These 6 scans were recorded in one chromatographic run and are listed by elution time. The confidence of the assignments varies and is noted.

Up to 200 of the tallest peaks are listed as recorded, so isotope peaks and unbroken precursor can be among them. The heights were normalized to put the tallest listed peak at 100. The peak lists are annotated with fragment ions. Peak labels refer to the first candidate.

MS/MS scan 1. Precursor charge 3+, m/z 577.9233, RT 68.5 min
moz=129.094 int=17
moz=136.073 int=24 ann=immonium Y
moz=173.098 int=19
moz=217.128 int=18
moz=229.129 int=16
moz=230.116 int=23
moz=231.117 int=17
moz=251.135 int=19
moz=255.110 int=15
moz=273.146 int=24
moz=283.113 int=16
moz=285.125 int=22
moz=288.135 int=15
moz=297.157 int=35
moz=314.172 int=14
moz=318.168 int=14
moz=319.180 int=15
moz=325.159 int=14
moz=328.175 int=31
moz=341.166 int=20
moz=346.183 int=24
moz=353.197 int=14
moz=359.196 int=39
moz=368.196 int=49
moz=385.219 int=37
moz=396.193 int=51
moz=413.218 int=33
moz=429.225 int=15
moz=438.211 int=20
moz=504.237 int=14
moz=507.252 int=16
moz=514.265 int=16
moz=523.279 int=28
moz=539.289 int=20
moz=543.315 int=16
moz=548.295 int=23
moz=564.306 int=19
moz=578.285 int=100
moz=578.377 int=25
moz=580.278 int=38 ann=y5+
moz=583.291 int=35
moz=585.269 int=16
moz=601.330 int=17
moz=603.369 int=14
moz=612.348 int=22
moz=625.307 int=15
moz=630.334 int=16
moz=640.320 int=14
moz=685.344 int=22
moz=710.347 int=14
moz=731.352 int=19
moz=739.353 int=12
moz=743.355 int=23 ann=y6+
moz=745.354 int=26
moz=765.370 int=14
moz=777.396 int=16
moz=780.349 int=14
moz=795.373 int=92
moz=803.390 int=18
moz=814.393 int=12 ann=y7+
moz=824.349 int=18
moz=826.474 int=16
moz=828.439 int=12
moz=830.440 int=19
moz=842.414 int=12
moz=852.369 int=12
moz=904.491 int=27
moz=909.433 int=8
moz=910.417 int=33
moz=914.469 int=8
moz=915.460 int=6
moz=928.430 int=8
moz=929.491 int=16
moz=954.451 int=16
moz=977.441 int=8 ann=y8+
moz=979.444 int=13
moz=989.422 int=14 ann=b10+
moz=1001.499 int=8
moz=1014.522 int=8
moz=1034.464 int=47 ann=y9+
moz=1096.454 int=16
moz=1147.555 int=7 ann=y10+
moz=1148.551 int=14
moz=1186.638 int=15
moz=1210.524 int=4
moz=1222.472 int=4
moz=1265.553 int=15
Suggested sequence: STGDSHLGYAYGGYQR (prob. 0.90)
Mods: none; Precursor mass error: -9.7 ppm; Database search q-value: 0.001

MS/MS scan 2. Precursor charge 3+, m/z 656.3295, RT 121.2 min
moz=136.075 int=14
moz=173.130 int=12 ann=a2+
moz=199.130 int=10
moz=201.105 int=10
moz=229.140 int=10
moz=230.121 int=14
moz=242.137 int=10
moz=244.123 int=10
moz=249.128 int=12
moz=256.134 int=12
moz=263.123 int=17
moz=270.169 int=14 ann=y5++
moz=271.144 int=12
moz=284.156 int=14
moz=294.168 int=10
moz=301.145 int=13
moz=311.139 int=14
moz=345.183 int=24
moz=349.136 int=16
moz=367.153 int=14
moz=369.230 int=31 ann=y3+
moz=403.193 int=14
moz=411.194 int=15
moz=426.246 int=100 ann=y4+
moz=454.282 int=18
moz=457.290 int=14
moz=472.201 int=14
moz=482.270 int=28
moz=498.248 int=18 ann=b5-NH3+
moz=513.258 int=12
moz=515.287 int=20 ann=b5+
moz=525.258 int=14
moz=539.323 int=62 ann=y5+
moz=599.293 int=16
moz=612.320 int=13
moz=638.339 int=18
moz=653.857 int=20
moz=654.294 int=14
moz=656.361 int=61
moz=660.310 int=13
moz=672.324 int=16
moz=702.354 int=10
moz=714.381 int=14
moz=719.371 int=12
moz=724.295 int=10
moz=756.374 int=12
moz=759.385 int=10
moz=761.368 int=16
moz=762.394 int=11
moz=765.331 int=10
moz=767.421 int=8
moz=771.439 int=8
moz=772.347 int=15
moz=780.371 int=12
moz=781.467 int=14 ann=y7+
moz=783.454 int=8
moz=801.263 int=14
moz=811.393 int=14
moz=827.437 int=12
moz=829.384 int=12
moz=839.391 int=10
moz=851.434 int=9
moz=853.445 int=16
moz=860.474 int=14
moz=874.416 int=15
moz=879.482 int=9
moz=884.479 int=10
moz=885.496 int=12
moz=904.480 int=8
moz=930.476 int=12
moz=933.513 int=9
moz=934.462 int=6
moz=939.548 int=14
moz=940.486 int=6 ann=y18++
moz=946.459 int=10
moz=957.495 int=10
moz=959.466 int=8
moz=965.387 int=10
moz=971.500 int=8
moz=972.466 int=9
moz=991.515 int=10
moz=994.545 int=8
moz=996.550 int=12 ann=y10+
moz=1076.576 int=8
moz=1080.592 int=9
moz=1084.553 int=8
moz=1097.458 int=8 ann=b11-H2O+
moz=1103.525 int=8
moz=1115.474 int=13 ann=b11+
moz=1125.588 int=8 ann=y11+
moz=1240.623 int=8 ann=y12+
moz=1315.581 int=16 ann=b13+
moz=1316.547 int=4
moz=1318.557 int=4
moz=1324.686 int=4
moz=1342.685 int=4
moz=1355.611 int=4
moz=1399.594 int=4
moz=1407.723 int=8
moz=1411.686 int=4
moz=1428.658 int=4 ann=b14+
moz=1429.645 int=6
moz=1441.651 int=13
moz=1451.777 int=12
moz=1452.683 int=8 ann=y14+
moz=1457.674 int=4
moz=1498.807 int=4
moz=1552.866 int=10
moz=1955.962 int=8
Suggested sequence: SLSNLPDDEGSAELLGPPR (prob. 0.80) / SLSNLPDEDSGAELLGPPR (prob. 0.15)
The fragments do not clearly separate these candidates.

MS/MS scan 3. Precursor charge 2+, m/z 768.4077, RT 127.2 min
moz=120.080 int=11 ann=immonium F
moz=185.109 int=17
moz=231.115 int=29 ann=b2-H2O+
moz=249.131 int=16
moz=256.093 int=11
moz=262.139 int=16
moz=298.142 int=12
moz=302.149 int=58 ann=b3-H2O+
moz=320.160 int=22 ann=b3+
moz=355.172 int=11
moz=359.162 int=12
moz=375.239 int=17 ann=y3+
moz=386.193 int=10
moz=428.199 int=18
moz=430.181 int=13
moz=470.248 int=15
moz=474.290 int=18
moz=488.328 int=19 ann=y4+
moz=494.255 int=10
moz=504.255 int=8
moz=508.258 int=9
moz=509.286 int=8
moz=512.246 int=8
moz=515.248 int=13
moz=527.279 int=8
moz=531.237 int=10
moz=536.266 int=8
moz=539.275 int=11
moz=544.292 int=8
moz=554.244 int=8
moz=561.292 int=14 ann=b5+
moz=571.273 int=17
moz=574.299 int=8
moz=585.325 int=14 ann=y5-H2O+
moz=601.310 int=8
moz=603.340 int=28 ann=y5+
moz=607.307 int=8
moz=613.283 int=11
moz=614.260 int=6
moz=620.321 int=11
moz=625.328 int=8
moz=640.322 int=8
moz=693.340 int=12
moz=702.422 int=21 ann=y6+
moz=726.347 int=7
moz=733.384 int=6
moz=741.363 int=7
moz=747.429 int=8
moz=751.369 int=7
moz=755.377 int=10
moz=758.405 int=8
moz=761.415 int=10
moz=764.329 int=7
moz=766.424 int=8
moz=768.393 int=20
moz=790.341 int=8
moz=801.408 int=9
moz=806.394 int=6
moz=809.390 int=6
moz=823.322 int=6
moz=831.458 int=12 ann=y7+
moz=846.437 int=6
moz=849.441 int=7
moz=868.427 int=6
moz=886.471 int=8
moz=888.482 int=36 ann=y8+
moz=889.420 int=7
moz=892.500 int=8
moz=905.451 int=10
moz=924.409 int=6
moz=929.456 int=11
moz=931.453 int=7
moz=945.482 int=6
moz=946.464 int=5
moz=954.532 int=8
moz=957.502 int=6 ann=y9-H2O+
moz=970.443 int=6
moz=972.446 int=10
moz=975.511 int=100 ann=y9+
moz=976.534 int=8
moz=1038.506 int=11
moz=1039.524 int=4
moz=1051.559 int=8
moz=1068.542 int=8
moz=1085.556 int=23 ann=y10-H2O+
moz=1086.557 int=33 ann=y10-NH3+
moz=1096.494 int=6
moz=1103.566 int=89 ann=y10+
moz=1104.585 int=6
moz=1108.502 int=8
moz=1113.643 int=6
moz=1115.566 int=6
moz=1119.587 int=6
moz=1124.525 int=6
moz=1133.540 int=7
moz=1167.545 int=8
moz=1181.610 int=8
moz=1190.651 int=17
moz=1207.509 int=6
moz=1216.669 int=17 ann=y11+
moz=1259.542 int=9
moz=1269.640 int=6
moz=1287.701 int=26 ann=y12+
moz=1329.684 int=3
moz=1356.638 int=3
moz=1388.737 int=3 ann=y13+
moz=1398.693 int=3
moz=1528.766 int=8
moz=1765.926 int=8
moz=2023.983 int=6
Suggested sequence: FTALQSGEVDILSR (prob. 0.98)
Mods: none; Precursor mass error: +1.1 ppm; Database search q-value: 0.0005

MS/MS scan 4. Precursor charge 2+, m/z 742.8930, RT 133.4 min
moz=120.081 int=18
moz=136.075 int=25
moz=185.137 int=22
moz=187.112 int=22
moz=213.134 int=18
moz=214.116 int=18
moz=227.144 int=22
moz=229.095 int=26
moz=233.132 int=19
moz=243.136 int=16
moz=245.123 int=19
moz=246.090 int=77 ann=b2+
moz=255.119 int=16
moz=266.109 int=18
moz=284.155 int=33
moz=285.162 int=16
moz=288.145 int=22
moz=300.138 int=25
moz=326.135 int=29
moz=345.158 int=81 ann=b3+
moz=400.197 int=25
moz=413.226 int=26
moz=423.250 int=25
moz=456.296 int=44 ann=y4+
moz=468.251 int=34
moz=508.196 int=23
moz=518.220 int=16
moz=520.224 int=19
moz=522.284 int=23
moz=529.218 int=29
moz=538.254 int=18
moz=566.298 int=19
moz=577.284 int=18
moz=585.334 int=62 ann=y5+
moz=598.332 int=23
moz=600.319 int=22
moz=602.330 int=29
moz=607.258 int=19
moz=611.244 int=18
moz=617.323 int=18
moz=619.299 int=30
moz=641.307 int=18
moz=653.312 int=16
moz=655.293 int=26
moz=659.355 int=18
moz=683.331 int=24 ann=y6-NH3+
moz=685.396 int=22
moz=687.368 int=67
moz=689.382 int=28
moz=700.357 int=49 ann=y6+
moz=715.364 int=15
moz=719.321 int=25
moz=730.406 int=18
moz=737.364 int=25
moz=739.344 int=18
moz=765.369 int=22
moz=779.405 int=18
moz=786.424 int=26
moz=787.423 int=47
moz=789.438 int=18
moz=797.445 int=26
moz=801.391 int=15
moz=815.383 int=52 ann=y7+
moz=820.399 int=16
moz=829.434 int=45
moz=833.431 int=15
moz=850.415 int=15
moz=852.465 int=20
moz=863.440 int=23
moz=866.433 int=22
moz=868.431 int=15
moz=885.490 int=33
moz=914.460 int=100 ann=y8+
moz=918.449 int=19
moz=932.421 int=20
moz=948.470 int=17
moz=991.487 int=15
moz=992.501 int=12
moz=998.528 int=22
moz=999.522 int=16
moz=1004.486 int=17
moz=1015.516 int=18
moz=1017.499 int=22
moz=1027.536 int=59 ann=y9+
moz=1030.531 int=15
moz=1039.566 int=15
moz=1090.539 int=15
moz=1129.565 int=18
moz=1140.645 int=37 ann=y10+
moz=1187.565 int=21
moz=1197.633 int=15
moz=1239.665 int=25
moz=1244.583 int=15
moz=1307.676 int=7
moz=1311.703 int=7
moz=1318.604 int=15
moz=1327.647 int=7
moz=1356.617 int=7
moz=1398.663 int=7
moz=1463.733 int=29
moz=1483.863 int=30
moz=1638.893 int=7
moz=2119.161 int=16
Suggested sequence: MNVLIVDDEPLAR (prob. 0.99)
Mods: none; Precursor mass error: +0.7 ppm; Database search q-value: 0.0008

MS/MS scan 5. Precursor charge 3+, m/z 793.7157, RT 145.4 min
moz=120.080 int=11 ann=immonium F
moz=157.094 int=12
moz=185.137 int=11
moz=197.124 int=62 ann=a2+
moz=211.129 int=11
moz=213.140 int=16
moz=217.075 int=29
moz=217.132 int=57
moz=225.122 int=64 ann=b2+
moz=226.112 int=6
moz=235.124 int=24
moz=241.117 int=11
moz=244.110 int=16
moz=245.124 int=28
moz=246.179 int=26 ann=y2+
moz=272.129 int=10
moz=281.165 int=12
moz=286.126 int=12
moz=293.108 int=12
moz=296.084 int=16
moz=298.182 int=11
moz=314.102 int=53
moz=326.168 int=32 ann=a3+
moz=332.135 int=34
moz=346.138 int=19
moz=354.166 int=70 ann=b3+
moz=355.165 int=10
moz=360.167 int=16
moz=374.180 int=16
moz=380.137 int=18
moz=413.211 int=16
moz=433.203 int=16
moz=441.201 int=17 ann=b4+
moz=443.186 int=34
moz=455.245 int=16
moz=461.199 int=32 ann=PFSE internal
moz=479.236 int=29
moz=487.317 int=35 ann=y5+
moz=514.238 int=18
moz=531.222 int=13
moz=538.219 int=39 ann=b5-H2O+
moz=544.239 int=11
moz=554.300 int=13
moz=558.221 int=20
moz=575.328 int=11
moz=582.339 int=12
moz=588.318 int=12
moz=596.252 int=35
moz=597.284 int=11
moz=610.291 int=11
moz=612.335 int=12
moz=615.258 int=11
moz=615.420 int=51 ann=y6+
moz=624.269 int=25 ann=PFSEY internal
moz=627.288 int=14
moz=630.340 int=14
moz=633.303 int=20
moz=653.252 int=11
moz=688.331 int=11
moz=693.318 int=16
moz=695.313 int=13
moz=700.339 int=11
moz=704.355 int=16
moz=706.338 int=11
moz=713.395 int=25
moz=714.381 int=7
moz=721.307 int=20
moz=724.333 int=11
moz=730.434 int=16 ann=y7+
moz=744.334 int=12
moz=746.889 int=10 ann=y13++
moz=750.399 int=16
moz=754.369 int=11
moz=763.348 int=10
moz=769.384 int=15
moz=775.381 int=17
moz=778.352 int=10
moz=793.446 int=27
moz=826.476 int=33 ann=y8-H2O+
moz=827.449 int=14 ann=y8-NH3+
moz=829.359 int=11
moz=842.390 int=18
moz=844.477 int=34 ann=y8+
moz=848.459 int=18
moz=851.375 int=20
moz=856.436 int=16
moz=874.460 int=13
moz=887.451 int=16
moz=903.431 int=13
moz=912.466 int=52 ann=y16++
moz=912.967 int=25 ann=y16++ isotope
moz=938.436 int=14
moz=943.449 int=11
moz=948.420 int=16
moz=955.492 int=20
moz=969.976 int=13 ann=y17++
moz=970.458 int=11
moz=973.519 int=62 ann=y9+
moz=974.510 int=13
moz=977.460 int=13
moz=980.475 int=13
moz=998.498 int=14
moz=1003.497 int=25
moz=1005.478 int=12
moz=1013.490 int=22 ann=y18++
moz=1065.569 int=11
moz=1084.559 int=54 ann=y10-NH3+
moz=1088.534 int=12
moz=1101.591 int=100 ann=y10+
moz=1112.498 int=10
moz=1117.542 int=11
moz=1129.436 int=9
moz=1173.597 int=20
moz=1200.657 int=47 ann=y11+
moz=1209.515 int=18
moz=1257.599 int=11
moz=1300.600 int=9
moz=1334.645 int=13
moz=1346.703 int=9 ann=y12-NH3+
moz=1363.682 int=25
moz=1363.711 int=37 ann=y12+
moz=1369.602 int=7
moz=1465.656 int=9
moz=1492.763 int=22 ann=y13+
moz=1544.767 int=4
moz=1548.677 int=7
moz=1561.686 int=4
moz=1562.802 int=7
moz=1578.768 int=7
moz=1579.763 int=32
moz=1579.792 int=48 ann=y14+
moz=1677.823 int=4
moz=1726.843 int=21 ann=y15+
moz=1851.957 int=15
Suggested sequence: (pyro)-QLESDPFSEYVQENDKGAIVK (prob. 0.99)
Mods: cyclisation to pyroglutamate on the N-terminus; Precursor mass error: -1.1 ppm; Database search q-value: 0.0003

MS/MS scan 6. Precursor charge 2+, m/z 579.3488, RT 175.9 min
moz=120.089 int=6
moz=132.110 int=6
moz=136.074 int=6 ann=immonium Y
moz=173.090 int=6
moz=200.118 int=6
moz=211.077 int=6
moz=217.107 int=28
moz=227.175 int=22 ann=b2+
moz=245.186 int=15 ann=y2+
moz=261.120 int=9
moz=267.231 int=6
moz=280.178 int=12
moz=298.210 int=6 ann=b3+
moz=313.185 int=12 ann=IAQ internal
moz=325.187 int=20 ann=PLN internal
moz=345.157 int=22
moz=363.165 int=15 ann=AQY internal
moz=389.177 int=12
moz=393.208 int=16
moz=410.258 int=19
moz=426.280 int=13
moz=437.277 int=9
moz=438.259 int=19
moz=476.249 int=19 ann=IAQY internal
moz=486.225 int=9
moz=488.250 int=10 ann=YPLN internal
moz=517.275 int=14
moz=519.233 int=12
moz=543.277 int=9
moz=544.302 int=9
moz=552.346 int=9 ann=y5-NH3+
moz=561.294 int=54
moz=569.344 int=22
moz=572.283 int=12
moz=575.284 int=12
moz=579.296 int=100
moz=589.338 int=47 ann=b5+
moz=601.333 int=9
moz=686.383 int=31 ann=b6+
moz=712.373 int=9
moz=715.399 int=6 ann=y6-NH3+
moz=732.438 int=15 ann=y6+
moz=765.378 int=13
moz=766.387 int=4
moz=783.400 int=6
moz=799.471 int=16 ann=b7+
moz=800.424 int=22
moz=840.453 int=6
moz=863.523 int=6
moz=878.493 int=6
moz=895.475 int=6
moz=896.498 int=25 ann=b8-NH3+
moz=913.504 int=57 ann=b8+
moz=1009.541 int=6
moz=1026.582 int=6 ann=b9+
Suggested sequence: LIAQYPLNIL (prob. 0.99)
Mods: none; Precursor mass error: -2.2 ppm; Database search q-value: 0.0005

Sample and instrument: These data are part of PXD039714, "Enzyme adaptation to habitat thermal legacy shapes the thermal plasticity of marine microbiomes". Sample conditions: organism: marine sediment microbial community; material: marine sediment proteome. Cleaved with trypsin. The experiment used TripleTOF 5600 as its mass spectrometer.